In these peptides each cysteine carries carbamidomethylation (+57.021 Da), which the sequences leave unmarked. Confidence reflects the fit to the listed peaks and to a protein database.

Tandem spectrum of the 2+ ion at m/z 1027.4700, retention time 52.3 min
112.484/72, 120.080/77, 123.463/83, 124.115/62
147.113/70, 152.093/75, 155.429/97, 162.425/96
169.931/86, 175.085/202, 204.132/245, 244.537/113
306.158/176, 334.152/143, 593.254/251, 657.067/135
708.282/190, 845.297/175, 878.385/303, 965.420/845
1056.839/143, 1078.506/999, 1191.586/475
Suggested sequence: FWGNNNEILSGLDMEEGK at M+1
P(correct): 90%
Modifications: none
Chemical formula: C89H133N23O31S
Calculated monoisotopic mass: 2051.9259 Da
Protein: Transport and Golgi organization protein 2 homolog (TANGO2, Q6ICL3)
Residues: 39-56
Organism: Homo sapiens
Precursor neutral mass: 2052.925 Da (M+1 peak)
Residues whose order the peaks leave open: F1-W2, G3-E7, G11-L12, M14-E16
Explained peaks:
112.484/72 unknown, 120.080/77 imm F, 123.463/83 unknown, 124.115/62 unknown
147.113/70 y1, 152.093/75 unknown, 155.429/97 unknown, 162.425/96 unknown
169.931/86 unknown, 175.085/202 unknown, 204.132/245 y2, 244.537/113 unknown
306.158/176 a2, 334.152/143 b2, 593.254/251 y5, 657.067/135 unknown
708.282/190 y6, 845.297/175 unknown, 878.385/303 y8, 965.420/845 y9
1056.839/143 unknown, 1078.506/999 y10, 1191.586/475 y11

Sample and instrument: The sample was prepared from Homo sapiens. Fragmentation mode: HCD.